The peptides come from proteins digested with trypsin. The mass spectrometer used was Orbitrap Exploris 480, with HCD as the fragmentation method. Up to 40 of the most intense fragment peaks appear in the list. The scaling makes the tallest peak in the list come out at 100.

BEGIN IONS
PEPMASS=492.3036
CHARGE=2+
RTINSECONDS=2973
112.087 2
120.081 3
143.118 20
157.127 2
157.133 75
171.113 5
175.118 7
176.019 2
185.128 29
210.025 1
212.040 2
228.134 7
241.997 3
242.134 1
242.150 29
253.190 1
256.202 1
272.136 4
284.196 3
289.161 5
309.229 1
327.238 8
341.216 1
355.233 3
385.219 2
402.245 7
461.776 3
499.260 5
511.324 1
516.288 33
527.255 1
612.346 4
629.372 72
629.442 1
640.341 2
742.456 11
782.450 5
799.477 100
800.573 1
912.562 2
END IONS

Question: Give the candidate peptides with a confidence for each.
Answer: ALGILNLNR
Probability: 99%

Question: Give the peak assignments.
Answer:
mz,ion
112.09,imm. R-17
143.12,LG-28 internal
157.13,a2
171.11,LG internal
175.12,y1
185.13,b2
228.13,LN internal
242.15,b3
272.14,y2-17
284.20,LGI internal
289.16,y2
327.24,a4
341.22,ILN internal
355.23,b4
385.22,y3-17
402.25,y3
499.26,y4-17
516.29,y4
612.35,y5-17
629.37,y5
742.46,y6
782.45,y7-17
799.48,y7
912.56,y8

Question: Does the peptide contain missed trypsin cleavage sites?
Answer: None were missed.

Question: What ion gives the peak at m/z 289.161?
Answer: You are looking at y2 at m/z 289.161, which corresponds to the last 2 residues (NR), charge 1+.

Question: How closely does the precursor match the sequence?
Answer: Computed m/z 492.3035, giving +0.3 ppm error.

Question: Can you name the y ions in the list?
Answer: y1, y2, y3, y4, y5, y6, y7 and y8.